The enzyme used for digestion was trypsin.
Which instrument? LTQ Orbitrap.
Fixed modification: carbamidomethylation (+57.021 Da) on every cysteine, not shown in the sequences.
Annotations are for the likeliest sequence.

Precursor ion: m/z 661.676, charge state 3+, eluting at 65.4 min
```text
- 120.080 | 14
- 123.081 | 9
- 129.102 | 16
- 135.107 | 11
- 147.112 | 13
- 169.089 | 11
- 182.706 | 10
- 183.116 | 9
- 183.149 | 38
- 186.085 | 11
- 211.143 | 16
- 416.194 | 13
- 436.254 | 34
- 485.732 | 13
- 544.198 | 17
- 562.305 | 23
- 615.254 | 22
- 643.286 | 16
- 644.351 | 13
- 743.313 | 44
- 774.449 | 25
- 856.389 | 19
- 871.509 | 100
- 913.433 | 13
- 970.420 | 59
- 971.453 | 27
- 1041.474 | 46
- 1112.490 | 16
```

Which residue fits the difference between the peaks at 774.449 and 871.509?
The residue mass of proline (P) is 97.053, which matches the gap of 97.060.

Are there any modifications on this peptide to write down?
No, none to report.

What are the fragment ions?
- imm F, 120.080
- y1-H2O, 129.102
- y1, 147.112
- int. PI-CO, 183.149
- int. PI, 211.143
- int. VANM, 416.194
- y8²⁺, 436.254
- b10²⁺, 485.732
- y5, 562.305
- b6, 615.254
- y6-NH3, 644.351
- b7, 743.313
- y7, 774.449
- b8, 856.389
- y8, 871.509
- b9, 913.433
- b10, 970.420
- b11, 1041.474
- b12, 1112.490

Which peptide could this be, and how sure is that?
DSFGHAQLGGAAPIVANMVK (0.99)

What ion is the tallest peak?
The peak at m/z 871.509 is y8: the last 8 residues (PIVANMVK), charge 1+.

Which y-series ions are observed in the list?
y1, y5, y7 and y8.

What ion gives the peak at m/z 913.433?
The ion observed at m/z 913.433 is b9. It represents the first 9 residues (DSFGHAQLG), charge 1+.